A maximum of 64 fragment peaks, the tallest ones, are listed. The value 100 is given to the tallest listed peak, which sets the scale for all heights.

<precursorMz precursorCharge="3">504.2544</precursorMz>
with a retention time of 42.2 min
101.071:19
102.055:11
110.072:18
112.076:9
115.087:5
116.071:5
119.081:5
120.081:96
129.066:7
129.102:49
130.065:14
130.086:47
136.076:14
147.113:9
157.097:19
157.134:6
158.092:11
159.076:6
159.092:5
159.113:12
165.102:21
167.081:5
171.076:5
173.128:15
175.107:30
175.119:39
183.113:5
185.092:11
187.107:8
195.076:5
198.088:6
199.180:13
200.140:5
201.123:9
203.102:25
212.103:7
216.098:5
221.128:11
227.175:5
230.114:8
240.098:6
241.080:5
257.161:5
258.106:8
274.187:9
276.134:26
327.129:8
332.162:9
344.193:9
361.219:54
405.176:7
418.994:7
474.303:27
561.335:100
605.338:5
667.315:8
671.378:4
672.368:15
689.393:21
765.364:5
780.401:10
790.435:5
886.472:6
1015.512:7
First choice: TTFQENTQSISVR (secure, 99%)
Molecular formula: C63H103N19O24
Intensity explained: 65%
Source protein: Structural maintenance of chromosomes flexible hinge domain-containing protein 1 (SMCHD1, A6NHR9)
Residues the ladder does not order: F3-N6
Annotation: [(101.071, "immonium Q"), (102.055, "immonium E"), (120.081, "immonium F"), (158.092, "y1-NH3"), (159.113, "int(SV-CO)"), (173.128, "int(SI-CO)"), (175.107, "a2"), (175.119, "y1"), (183.113, "int(SI-H2O)"), (185.092, "b2-H2O"), (187.107, "int(SV)"), (198.088, "int(NT-H2O)"), (201.123, "int(SI)"), (203.102, "b2"), (212.103, "int(TQ-H2O)"), (216.098, "int(NT)"), (230.114, "int(TQ)"), (240.098, "int(QE-H2O)"), (257.161, "y2-NH3"), (258.106, "int(QE)"), (274.187, "y2"), (276.134, "int(FQ)"), (332.162, "b3-H2O"), (344.193, "y3-NH3"), (361.219, "y3"), (405.176, "int(FQE)"), (474.303, "y4"), (561.335, "y5"), (671.378, "y6-H2O"), (672.368, "y6-NH3"), (689.393, "y6"), (790.435, "y7"), (886.472, "y8-H2O"), (1015.512, "y9-H2O")]

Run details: Species of origin: Homo sapiens. Sample conditions: material: peripheral blood mononuclear cells; treatment: untreated control; extract: nuclear proteins; method: Q Exactive LC-MS/MS. Protease used: trypsin. Fragmentation was carried out by HCD.